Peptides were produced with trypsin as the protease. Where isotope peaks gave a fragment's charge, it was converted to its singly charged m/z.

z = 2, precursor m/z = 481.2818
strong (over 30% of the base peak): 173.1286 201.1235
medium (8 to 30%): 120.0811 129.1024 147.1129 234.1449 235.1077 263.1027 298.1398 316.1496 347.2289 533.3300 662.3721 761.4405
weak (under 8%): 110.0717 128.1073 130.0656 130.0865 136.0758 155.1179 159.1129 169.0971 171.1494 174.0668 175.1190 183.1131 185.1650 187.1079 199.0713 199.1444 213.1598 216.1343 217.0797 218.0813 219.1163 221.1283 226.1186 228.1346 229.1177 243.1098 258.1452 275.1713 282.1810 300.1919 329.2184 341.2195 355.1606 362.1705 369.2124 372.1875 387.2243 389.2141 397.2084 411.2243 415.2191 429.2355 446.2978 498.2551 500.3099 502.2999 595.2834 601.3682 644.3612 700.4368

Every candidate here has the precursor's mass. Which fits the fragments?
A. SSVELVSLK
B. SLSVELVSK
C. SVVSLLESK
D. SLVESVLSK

D
Count the b and y ions that match: 3 for A, 6 for B, 3 for C and 10 for D.

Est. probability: 99%
Peak annotations: 129.10 = y1-H2O | 130.09 = y1-NH3 | 147.11 = y1 | 159.11 = int(SV-CO) | 169.10 = int(SV-H2O) | 173.13 = a2 | 183.11 = b2-H2O | 185.17 = int(LV-CO) | 187.11 = int(SV) | 199.07 = int(ES-H2O) | 201.12 = b2 | 213.16 = int(LV) | 216.13 = y2-H2O | 217.08 = int(ES) | 229.12 = int(VE) | 234.14 = y2 | 282.18 = b3-H2O | 298.14 = int(VES-H2O) | 300.19 = b3 | 316.15 = int(VES) | 329.22 = y3-H2O | 347.23 = y3 | 387.22 = int(SVLS) | 411.22 = b4-H2O | 415.22 = int(VESV) | 429.24 = b4 | 446.30 = y4 | 498.26 = b5-H2O | 533.33 = y5 | 644.36 = y6-H2O | 662.37 = y6 | 761.44 = y7